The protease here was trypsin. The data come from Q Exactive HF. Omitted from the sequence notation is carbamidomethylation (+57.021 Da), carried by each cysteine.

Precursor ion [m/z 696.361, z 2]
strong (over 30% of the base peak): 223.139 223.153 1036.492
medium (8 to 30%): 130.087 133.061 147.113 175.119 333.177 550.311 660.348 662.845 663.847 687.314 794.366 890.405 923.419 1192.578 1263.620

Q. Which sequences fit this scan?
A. {"KAGVLENFAEGEK": "99%"}

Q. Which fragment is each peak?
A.
  130.09 y1-NH3
  147.11 y1
  333.18 y3
  794.37 y7
  923.42 y8
  1036.49 y9
  1192.58 y11
  1263.62 y12

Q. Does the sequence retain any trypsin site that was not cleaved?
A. 1 missed: after K1.

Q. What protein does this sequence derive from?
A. NADH-ubiquinone reductase complex 1 MLRQ subunit (KK1_031369, A0A151RWS2), residues 46 to 58.